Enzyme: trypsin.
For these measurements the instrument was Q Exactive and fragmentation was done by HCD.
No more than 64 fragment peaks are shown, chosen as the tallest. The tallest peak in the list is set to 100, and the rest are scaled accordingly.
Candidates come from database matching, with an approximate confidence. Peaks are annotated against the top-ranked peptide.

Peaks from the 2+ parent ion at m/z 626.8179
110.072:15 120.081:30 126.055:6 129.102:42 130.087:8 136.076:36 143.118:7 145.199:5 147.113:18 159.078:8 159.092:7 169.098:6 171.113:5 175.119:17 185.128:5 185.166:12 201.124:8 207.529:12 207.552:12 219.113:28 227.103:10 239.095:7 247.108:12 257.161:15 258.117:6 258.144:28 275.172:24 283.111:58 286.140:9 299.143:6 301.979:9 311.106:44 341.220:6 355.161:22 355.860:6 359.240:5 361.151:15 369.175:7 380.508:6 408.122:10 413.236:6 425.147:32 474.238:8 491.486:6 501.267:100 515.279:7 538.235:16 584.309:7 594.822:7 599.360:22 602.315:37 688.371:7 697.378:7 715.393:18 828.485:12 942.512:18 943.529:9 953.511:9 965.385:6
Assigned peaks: 147.11 y1+ | 275.17 y2+ | 501.27 y4+ | 602.32 y5+ | 715.39 y6+ | 828.49 y7+ | 311.11 b2+ | 425.15 b3+ | 538.24 b4+ | 129.10 y1-H2O+ | 130.09 y1-NH3+ | 257.16 y2-H2O+ | 258.14 y2-NH3+ | 584.31 y5-H2O+ | 247.11 b2-CH4SO+ | 361.15 b3-CH4SO+ | 408.12 b3-NH3+ | 474.24 b4-CH4SO+ | 688.37 b6-CH4SO+ | 283.11 a2+ | 594.82 prec-CH4SO++ | 227.10 int(PE) | 341.22 int(NLL) | 355.16 int(PEQ) | 136.08 imm Y
Ranked matches:
1. M(+15.99)YNLLTPEQK (prob. 0.99)
Error: +3.4 ppm | Backbone bonds with an ion: 7 of 9